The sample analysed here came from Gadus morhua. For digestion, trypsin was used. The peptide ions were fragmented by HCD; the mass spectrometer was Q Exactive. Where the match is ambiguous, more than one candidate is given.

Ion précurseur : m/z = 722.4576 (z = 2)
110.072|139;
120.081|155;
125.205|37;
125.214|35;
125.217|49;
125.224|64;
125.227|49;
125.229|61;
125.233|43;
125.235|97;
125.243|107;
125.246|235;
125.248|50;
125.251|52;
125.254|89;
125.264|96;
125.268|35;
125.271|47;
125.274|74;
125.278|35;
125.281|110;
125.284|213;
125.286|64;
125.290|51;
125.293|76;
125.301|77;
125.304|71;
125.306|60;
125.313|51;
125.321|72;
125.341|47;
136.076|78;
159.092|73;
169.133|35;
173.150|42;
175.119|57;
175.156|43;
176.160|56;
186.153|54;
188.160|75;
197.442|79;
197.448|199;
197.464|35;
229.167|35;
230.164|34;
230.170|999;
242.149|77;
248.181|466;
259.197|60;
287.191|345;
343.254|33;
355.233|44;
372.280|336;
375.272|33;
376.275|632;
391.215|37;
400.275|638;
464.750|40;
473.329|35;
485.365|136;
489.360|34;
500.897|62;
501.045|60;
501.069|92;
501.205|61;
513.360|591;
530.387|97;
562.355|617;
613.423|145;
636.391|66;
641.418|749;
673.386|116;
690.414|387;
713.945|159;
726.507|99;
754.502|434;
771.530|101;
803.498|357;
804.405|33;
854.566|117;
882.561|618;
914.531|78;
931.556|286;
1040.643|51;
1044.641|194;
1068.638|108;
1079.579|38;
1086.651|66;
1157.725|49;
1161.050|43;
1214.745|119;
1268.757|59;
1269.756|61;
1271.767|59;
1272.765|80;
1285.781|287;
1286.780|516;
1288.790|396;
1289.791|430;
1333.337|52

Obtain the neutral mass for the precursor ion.
Evaluating 2 × (m/z − 1.00728) gives 1442.901 Da.

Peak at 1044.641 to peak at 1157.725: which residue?
Gap of 113.084 observed, consistent with residue mass 113.084 for leucine or isoleucine (L/I).

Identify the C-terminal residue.
Lysine (K).

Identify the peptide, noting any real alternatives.
[TMT6plex]-GLLQLQWK[TMT6plex] (almost certain, 99%)

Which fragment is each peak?
- 376.275: y1
- 562.355: y2
- 690.414: y3
- 803.498: y4
- 931.556: y5
- 1044.641: y6
- 1157.725: y7
- 287.191: b1
- 400.275: b2
- 513.360: b3
- 641.418: b4
- 754.502: b5
- 882.561: b6
- 1068.638: b7
- 673.386: y3-NH3
- 914.531: y5-NH3
- 259.197: a1
- 372.280: a2
- 485.365: a3
- 613.423: a4
- 726.507: a5
- 854.566: a6
- 1040.643: a7
- 713.945: prec-NH3^2+
- 242.149: internal LQ
- 355.233: internal LLQ
- 159.092: W immonium
- 230.170: cleaved tag

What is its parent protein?
Mitochondrial import receptor subunit TOM70 (A0A8C5ARF0), residues 491 to 498; the same sequence is also encoded elsewhere (other genes: 3).